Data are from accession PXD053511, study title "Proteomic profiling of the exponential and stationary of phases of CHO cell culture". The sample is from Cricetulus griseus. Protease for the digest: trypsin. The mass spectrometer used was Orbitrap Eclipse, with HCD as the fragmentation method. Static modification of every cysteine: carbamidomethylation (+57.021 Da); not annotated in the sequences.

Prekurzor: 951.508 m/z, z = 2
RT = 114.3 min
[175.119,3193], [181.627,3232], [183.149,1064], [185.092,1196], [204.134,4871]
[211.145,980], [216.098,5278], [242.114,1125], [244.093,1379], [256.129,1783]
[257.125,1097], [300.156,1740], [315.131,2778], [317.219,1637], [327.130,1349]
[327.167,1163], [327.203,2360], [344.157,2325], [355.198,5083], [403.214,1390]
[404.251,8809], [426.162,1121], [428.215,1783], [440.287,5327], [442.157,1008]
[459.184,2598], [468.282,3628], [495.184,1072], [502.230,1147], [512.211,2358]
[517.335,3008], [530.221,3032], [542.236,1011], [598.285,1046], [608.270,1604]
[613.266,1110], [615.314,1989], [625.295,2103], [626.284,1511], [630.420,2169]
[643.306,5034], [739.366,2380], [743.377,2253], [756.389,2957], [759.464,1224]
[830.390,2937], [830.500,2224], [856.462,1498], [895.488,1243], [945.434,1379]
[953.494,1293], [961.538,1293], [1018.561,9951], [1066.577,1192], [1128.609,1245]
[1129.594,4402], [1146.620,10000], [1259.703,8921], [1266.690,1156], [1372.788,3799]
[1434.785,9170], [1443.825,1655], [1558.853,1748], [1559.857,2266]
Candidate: SQQDALIQGMAELISIGK
Chance of being right: 99%
Modified residues: none
Molecular formula: C81H140N22O28S
Explained intensity: 65%
Bonds covered: 15 of 17
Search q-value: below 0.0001
Precursor neutral mass: 1901.001 Da
Residues whose order the peaks leave open: S1-Q2, G17-K18
Annotation: 204.134 y2, 216.098 b2, 244.093 internal QD, 257.125 internal QQ, 300.156 internal DAL, 315.131 internal QDA, 317.219 y3, 327.130 b3-17, 344.157 b3, 404.251 y4, 428.215 internal QDAL, 442.157 b4-17, 459.184 b4, 502.230 a5, 512.211 b5-18, 517.335 y5, 530.221 b5, 615.314 a6, 625.295 b6-18, 626.284 b6-17, 630.420 y6, 643.306 b6, 739.366 b7-17, 756.389 b7, 759.464 y7, 830.500 y8, 961.538 y9, 1018.561 y10, 1128.609 y11-18, 1129.594 y11-17, 1146.620 y11, 1259.703 y12, 1372.788 y13, 1443.825 y14, 1558.853 y15, 1559.857 y15+i
Probable co-eluting peptide: LPSGLPASLLTLYLDSNK (2+, m/z 951.54): 211.145 b2, 355.198 b4, 468.282 b5, 953.494 y8, 1066.577 y9, 1266.690 y11, 1434.785 y13